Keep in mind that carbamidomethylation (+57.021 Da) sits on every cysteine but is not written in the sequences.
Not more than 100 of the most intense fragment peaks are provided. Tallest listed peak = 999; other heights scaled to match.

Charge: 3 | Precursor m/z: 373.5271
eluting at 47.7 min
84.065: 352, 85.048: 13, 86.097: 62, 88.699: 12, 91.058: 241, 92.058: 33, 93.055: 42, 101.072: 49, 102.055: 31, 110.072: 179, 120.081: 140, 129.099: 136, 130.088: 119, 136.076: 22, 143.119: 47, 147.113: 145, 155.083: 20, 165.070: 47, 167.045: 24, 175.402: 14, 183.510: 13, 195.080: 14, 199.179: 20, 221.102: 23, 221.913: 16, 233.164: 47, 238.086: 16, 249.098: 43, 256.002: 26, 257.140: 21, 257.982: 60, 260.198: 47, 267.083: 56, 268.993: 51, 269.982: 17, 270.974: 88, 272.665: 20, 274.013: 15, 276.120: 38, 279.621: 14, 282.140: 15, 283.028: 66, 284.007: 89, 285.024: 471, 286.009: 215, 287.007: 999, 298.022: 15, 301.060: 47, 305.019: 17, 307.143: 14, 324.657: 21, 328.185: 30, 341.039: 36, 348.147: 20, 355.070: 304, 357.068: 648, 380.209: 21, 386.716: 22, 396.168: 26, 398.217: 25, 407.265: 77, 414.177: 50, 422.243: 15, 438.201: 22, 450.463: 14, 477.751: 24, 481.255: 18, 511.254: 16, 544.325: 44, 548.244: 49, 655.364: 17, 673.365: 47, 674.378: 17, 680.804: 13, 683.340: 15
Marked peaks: 86.097 [immonium L/I], 101.072 [immonium Q], 102.055 [immonium E], 110.072 [immonium H], 120.081 [immonium F], 130.088 [y1-NH3], 147.113 [y1], 260.198 [y2], 272.665 [y4 2+], 328.185 [y5-H2O 2+], 348.147 [b6-NH3 2+], 386.716 [y6 2+], 407.265 [y3], 422.243 [y7 2+], 477.751 [y8-NH3 2+], 511.254 [b5-CH4SO], 544.325 [y4], 655.364 [y5-H2O], 673.365 [y5]
Interpretation: M(ox)QAVEHFIK
Match confidence: firm, 99%
Could also be: n/a
Modified residues: oxidation on M1
Formula: C50H79N13O14S
Monoisotopic mass: 1117.5590 Da
Precursor error: +0.4 ppm
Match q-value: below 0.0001
Protein's organism: Streptococcus pneumoniae

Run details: Species listed for the study: Streptococcus pneumoniae TIGR4 and Streptococcus pneumoniae D39. Digestion enzyme: trypsin. Run on Q Exactive HF.